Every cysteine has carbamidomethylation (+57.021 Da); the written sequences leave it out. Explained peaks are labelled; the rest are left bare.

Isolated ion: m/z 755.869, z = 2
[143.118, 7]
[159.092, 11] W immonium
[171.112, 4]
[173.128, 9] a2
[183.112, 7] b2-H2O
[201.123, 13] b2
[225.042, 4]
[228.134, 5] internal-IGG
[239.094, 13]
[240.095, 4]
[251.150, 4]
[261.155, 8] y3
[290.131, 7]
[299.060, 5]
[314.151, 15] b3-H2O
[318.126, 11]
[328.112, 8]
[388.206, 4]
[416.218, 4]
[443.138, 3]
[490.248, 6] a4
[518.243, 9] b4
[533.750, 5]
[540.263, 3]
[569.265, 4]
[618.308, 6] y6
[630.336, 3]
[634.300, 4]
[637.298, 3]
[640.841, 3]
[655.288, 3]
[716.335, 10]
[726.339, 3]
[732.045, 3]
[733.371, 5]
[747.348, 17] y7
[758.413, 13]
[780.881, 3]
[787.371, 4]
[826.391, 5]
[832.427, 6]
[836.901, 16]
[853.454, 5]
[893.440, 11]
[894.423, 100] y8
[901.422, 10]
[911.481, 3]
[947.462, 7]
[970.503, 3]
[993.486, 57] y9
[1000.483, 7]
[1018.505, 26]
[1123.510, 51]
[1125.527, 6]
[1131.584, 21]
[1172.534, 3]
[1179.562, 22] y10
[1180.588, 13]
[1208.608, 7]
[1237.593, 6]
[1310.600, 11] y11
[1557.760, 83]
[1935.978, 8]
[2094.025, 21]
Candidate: VTMWVFEEDIGGK
Est. probability: 0.99
PTMs: none | Chemical formula: C69H103N15O21S | Taxon: Homo sapiens | Measured neutral mass: 1509.723 Da

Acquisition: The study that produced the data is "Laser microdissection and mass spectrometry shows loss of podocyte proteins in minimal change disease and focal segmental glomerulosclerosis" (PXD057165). Sample organism: Homo sapiens. Sample details: material: kidney glomeruli (laser-microdissected, FFPE biopsy); clinical group: control (time zero kidney transplant). Enzyme used for proteolysis: trypsin. The mass spectrometer was Q Exactive.